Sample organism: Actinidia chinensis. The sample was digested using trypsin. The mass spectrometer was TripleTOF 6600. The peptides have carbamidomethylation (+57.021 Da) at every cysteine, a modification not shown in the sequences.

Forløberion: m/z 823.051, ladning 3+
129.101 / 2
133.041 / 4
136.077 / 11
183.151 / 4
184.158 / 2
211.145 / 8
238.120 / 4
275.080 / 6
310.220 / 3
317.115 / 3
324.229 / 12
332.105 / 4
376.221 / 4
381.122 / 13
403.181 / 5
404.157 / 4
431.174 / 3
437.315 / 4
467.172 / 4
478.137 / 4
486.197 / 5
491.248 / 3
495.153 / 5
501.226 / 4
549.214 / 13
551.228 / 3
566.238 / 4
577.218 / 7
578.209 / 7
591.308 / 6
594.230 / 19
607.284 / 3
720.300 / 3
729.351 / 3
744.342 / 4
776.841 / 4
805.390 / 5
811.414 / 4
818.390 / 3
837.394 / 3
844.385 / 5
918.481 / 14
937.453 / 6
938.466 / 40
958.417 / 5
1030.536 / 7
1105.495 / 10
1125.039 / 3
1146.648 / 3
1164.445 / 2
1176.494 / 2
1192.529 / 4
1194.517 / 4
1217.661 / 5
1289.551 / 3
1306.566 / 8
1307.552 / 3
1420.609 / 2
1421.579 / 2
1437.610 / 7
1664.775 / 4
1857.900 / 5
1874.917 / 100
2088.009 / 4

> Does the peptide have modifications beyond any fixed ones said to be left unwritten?
No, there is none to report.

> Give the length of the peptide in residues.
Residues: 21.

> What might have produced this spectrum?
YGCNVPLLLMNSFNTHDDTQK - 99%

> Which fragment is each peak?
y3 at 376.22 | y4 at 491.25 | y7 at 844.39 | y8 at 958.42 | y9 at 1105.50 | y10 at 1192.53 | y11 at 1306.57 | y12 at 1437.61 | y16++ at 937.45 | b3 at 381.12 | b5 at 594.23 | b9 at 1030.54 | y1-H2O at 129.10 | y11-NH3 at 1289.55 | b4-NH3 at 478.14 | b5-NH3 at 577.22 | a5 at 566.24 | int. PLL at 324.23 | int. GCN at 332.11 | int. GCNV at 431.17 | int. PLLL at 437.32 | Y immonium at 136.08

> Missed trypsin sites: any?
No.

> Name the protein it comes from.
UTP--glucose-1-phosphate uridylyltransferase (CEY00_Acc24243, A0A2R6Q1K8), residues 131 to 151; number of other genes with the same peptide: 4.

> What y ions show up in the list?
y3, y4, y7, y8, y9, y10, y11, y12 and y16.

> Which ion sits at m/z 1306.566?
The ion observed at m/z 1306.566 is y11. It represents the last 11 residues (NSFNTHDDTQK), charge 1+.